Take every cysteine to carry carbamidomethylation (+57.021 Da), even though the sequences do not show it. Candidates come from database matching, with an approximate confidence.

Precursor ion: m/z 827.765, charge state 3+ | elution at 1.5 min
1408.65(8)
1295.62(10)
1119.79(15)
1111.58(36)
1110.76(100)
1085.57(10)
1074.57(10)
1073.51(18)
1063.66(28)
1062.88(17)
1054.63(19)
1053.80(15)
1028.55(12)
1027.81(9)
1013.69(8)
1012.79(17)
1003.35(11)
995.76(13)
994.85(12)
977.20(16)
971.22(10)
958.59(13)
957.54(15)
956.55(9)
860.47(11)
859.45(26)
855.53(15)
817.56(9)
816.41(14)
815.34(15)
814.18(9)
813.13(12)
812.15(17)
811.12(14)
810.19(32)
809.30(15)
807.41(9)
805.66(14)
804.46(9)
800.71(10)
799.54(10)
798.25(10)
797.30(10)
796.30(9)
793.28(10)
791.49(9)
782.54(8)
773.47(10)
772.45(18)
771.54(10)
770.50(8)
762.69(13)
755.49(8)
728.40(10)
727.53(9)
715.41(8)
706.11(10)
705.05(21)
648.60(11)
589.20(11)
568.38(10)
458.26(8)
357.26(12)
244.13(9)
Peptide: LLLDICGGDAGPIIDVSNEATLPK
Estimated probability: 0.98
Alternatives: none
Chemical formula: C108H181N27O37S
Calculated monoisotopic mass: 2480.2832 Da
Bond coverage: 13 of 23
Precursor neutral mass: 2480.273 Da
Order not fixed by the main ion series: L1-I5, G7-A10, P12-I13, N18-E19, P23-K24
Fragment assignments: 244.13 y2; 357.26 y3; 458.26 y4; 772.45 y7; 859.45 y8; 958.59 y9; 1073.51 y10; 727.53 y14^2; 568.38 b5; 728.40 b6; 1028.55 b10; 1085.57 b11; 1295.62 b13; 648.60 b13^2; 705.05 b14^2; 812.15 b16^2; 855.53 b17^2; 977.20 b19^2; 1012.79 b20^2; 1119.79 b22^2; 1110.76 b22-H2O^2; 957.54 b9 or y19^2; 773.47 y7 isotope; 860.47 y8 isotope; 1074.57 y10 isotope

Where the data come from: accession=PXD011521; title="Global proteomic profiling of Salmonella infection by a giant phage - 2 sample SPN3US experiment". Digested with trypsin. The data come from LTQ Orbitrap Velos. Fragment masses are of low resolution, good to about 0.5 m/z.